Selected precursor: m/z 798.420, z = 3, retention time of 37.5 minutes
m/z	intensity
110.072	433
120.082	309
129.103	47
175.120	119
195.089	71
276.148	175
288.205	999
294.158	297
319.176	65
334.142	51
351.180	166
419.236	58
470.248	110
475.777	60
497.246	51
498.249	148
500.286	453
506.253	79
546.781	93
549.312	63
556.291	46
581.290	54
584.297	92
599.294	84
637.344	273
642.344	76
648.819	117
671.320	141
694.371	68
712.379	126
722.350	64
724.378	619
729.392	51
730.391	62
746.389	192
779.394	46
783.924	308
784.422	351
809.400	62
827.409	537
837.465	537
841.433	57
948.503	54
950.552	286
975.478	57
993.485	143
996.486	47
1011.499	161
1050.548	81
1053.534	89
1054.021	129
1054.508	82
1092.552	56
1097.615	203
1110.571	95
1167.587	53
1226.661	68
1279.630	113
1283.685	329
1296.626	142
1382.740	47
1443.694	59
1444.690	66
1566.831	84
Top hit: GVHGFTLDPSVGEFLLSHPDIR
Reliability: secure
Backbone bonds with an ion: 18 of 21
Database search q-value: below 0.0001
Protein match: Fructose-1,6-bisphosphatase class 1 (fbp, A0A4P6HQT0)
Position in protein: 176-197
Identified fragments: 175.120: y1, 288.205: y2, 500.286: y4, 637.344: y5, 319.176: y5^2, 724.378: y6, 837.465: y7, 419.236: y7^2, 950.552: y8, 475.777: y8^2, 1097.615: y9, 549.312: y9^2, 1226.661: y10, 1283.685: y11, 642.344: y11^2, 1382.740: y12, 1566.831: y14, 783.924: y14^2, 841.433: y15^2, 948.503: y17^2, 1050.548: y19^2, 746.389: y20^3, 294.158: b3, 351.180: b4, 498.249: b5, 599.294: b6, 712.379: b7, 827.409: b8, 1011.499: b10, 506.253: b10^2, 1110.571: b11, 1167.587: b12, 584.297: b12^2, 1296.626: b13, 648.819: b13^2, 1443.694: b14, 722.350: b14^2, 1053.534: b20^2, 276.148: b3-18, 581.290: b6-18, 694.371: b7-18, 809.400: b8-18, 993.485: b10-18, 497.246: b10-18^2, 1092.552: b11-18, 546.781: b11-18^2, 129.103: a2, 195.089: HG internal, 334.142: GEF internal, 110.072: immonium H, 120.082: immonium F, 784.422: y14^2 M+1, 1444.690: b14 M+1

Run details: Mid-exponential cells pelleted, sonicated, reduced (DTT), urea-denatured, acrylamide-alkylated, protein aggregation capture on magnetic beads, on-bead trypsin digestion, C8 cleanup; label-free nLC-MS/MS on Orbitrap Exploris 480. Experimental condition: material: cells; genotype: wild type; treatment: electron donor: ethanol; dose: 20 mM; medium: sulfate basal medium with cobalt and vitamin B12; time: mid-exponential phase. The sample was digested using trypsin. Acquisition: HCD on Orbitrap Exploris 480.